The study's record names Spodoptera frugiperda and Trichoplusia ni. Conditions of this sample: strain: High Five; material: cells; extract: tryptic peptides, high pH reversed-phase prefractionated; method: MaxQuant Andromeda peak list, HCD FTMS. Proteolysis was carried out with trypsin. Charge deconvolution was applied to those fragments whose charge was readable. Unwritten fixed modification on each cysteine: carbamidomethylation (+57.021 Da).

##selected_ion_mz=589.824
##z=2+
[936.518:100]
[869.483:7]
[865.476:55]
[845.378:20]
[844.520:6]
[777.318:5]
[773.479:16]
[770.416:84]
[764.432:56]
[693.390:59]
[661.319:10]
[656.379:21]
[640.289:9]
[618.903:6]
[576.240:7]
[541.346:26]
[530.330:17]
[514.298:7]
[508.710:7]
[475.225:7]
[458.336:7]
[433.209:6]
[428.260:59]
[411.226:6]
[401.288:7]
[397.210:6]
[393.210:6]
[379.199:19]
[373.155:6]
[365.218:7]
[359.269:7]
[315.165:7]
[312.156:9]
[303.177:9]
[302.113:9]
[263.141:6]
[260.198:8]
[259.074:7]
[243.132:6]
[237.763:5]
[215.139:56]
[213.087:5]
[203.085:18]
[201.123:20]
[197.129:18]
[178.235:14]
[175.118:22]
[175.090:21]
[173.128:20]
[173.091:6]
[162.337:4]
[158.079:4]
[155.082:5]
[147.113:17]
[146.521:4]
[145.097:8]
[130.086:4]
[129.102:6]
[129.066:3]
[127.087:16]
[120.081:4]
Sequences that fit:
1. EIATAYEILR	0.99
Mods: none | Cleavages seen: 7 of 9 | Residues whose order the peaks leave open: E1-I2
Peaks accounted for: 936.518 -> y8, 693.390 -> y5, 215.139 -> a2, 764.432 -> y6, 865.476 -> y7, 175.118 -> y1, 530.330 -> y4, 401.288 -> y3, 397.210 -> b4-H2O, 243.132 -> b2